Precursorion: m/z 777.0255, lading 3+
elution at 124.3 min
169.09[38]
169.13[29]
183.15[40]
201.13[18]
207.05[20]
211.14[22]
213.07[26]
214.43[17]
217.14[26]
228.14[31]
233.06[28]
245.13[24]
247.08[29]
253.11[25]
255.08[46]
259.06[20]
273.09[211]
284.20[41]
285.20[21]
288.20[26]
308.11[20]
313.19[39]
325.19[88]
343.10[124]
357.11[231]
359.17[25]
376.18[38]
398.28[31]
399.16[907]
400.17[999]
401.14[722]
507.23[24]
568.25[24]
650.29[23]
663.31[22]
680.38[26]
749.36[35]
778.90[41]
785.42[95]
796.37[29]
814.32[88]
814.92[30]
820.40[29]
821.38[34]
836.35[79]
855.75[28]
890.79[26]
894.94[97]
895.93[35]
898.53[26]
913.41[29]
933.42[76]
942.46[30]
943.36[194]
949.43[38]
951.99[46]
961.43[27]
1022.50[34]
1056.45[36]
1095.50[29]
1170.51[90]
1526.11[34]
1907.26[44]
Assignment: LMSSNSTDLPLNIEC[Carbamidomethyl]FMNDK
Chance of being right: 90%
Mods: carbamidomethylation on C15; Calculated mass: 2328.0436 Da; Precursor mass error: +4.7 ppm; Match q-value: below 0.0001; Protein: Heat shock protein 105 kDa (Hsph1, Q61699); Position in protein: 276-295; Species: Mus musculus
Annotated peaks:
169.09[38] ?
169.13[29] ?
183.15[40] ?
201.13[18] ?
207.05[20] ?
211.14[22] ?
213.07[26] ?
214.43[17] ?
217.14[26] a2
228.14[31] ?
233.06[28] ?
245.13[24] b2
247.08[29] ?
253.11[25] ?
255.08[46] ?
259.06[20] ?
273.09[211] ?
284.20[41] ?
285.20[21] ?
288.20[26] ?
308.11[20] ?
313.19[39] ?
325.19[88] ?
343.10[124] ?
357.11[231] ?
359.17[25] ?
376.18[38] y3
398.28[31] ?
399.16[907] ?
400.17[999] ?
401.14[722] ?
507.23[24] y4
568.25[24] ?
650.29[23] ?
663.31[22] ?
680.38[26] ?
749.36[35] ?
778.90[41] ?
785.42[95] ?
796.37[29] y13-NH3²⁺
814.32[88] y6
814.92[30] ?
820.40[29] ?
821.38[34] ?
836.35[79] b8
855.75[28] ?
890.79[26] ?
894.94[97] ?
895.93[35] ?
898.53[26] ?
913.41[29] ?
933.42[76] ?
942.46[30] ?
943.36[194] y7
949.43[38] b9
951.99[46] ?
961.43[27] ?
1022.50[34] ?
1056.45[36] y8
1095.50[29] ?
1170.51[90] y9
1526.11[34] ?
1907.26[44] ?

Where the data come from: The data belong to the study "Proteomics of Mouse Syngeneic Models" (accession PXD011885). Material from Mus musculus was analysed. Lysis in 100 mM sodium carbonate; 20,000 g pellet as membrane fraction solubilised in RIPA; FASP digestion with trypsin/LysC; nano-LC C18 EASY-Spray column on Q Exactive, label-free (LFQ). Digest: trypsin. MS2 spectra: HCD, acquired on Q Exactive.